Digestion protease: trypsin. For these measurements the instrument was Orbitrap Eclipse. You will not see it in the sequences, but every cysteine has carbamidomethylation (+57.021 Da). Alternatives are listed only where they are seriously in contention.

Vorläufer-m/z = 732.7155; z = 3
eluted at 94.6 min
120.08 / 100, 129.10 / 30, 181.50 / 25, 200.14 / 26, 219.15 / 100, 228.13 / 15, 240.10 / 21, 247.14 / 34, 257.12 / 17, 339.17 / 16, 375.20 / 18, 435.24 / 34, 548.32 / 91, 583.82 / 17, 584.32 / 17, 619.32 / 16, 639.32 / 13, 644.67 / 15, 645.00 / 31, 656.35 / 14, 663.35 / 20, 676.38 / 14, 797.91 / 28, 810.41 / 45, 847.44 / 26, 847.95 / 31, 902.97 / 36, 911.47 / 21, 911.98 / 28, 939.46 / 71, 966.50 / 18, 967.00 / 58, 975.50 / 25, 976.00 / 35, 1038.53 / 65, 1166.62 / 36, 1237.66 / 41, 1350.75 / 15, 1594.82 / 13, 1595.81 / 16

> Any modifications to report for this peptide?
Nope.

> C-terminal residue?
R, that is, arginine.

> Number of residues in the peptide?
18 amino acid residues.

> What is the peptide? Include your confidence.
FVQQVEDIAKVEFDLPYR (0.99)

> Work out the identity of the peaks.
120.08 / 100 [immonium F], 129.10 / 30 [?], 181.50 / 25 [?], 200.14 / 26 [int(AK)], 219.15 / 100 [a2], 228.13 / 15 [int(VQ)], 240.10 / 21 [?], 247.14 / 34 [b2], 257.12 / 17 [int(QQ)], 339.17 / 16 [?], 375.20 / 18 [b3], 435.24 / 34 [y3], 548.32 / 91 [y4], 583.82 / 17 [y9²⁺], 584.32 / 17 [b5-H2O], 619.32 / 16 [?], 639.32 / 13 [?], 644.67 / 15 [?], 645.00 / 31 [?], 656.35 / 14 [?], 663.35 / 20 [y5], 676.38 / 14 [?], 797.91 / 28 [y13²⁺], 810.41 / 45 [y6], 847.44 / 26 [y14²⁺], 847.95 / 31 [y14²⁺ 13C], 902.97 / 36 [y15-NH3²⁺], 911.47 / 21 [y15²⁺], 911.98 / 28 [y15²⁺ 13C], 939.46 / 71 [y7], 966.50 / 18 [y16-H2O²⁺], 967.00 / 58 [y16-NH3²⁺], 975.50 / 25 [y16²⁺], 976.00 / 35 [y16²⁺ 13C], 1038.53 / 65 [y8], 1166.62 / 36 [y9], 1237.66 / 41 [y10], 1350.75 / 15 [y11], 1594.82 / 13 [y13], 1595.81 / 16 [?]